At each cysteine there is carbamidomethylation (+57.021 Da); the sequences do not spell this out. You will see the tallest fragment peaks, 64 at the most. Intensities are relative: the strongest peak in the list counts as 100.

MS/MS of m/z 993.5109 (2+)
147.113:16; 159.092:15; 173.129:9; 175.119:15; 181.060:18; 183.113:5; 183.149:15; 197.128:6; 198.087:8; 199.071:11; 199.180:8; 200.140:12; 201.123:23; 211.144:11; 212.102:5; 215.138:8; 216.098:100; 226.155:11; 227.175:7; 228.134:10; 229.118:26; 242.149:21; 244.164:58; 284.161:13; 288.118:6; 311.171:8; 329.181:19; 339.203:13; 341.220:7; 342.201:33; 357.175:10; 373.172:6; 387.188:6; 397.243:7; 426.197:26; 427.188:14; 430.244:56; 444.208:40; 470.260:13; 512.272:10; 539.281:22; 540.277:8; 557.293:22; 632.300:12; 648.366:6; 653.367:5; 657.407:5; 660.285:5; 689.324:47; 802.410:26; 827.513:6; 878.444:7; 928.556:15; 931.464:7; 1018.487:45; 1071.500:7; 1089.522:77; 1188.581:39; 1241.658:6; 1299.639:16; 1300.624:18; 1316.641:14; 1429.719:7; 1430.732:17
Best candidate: SQIDLLQVASEIGSDWPK (confident)
Formula: C88H140N22O30
Calculated mass: 1985.0106 Da
Precursor error: -1.7 ppm
Intensity explained: 78%
Backbone bonds with an ion: 14 of 17
Precursor neutral mass: 1985.007 Da
Peak identities:
147.113:16 [y1]; 159.092:15 [immonium W]; 173.129:9 [unassigned]; 175.119:15 [unassigned]; 181.060:18 [unassigned]; 183.113:5 [unassigned]; 183.149:15 [unassigned]; 197.128:6 [unassigned]; 198.087:8 [b2-H2O]; 199.071:11 [b2-NH3]; 199.180:8 [int LL-CO]; 200.140:12 [int QV-CO]; 201.123:23 [int ID-CO]; 211.144:11 [unassigned]; 212.102:5 [unassigned]; 215.138:8 [unassigned]; 216.098:100 [b2]; 226.155:11 [y2-H2O]; 227.175:7 [int LL]; 228.134:10 [int QV]; 229.118:26 [int ID]; 242.149:21 [int QI]; 244.164:58 [y2]; 284.161:13 [unassigned]; 288.118:6 [int ASE]; 311.171:8 [b3-H2O]; 329.181:19 [b3]; 339.203:13 [unassigned]; 341.220:7 [int LQV]; 342.201:33 [int IDL]; 357.175:10 [int QID]; 373.172:6 [int IGSD]; 387.188:6 [int VASE]; 397.243:7 [unassigned]; 426.197:26 [b4-H2O]; 427.188:14 [b4-NH3]; 430.244:56 [y3]; 444.208:40 [b4]; 470.260:13 [int QIDL]; 512.272:10 [unassigned]; 539.281:22 [b5-H2O]; 540.277:8 [unassigned]; 557.293:22 [b5]; 632.300:12 [y5]; 648.366:6 [unassigned]; 653.367:5 [unassigned]; 657.407:5 [unassigned]; 660.285:5 [unassigned]; 689.324:47 [y6]; 802.410:26 [y7]; 827.513:6 [unassigned]; 878.444:7 [unassigned]; 928.556:15 [unassigned]; 931.464:7 [unassigned]; 1018.487:45 [y9]; 1071.500:7 [y10-H2O]; 1089.522:77 [y10]; 1188.581:39 [y11]; 1241.658:6 [unassigned]; 1299.639:16 [unassigned]; 1300.624:18 [unassigned]; 1316.641:14 [y12]; 1429.719:7 [y13]; 1430.732:17 [unassigned]

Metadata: Origin (species): Schistosoma mansoni. Sample conditions: material: male head; time: adult, 45 days after mouse infection; sex: male. Proteins were subjected to digestion with trypsin.